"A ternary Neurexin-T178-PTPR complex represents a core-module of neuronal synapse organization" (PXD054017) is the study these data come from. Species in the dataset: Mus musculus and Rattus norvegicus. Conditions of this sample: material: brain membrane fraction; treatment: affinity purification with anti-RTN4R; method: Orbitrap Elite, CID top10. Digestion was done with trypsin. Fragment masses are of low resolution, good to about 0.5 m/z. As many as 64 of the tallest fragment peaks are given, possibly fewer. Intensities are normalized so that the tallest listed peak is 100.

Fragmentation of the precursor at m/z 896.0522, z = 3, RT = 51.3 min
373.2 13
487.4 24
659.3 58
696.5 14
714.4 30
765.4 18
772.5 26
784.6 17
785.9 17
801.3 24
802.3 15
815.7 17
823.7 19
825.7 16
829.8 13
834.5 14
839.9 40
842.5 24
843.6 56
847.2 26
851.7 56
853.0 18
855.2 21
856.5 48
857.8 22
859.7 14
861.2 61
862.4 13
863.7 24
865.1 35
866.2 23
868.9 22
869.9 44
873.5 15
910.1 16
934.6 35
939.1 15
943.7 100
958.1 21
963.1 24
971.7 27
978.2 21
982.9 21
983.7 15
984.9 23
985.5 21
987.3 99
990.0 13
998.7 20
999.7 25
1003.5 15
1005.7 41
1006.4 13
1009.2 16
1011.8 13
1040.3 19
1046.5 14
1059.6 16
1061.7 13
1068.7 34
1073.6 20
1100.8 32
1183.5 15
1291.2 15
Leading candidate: SSC[+57.0215]SEYSPSPSLDSEAETLD[+57.0215]GGPTR
Reliability: uncertain, 40%
Close rivals: something unlisted - uncertain, 60%
Observed mass: 2685.135 Da
Peak labels: y18²⁺ at 943.7 | y19²⁺ at 987.3 | y6 at 659.3 | y16²⁺ at 851.7 | y8-NH3 at 856.5 | b19-H2O²⁺ at 1005.7 | y20²⁺ at 1068.7 | b20²⁺ at 1100.8 | b6 at 714.4 | y7 at 772.5 | y5 at 487.4 | b7 at 801.3 | b9 or y9-NH3 at 985.5 | b18²⁺ at 958.1 | y10 at 1073.6 | y8 at 873.5 | b7 13C at 802.3 | y3 at 373.2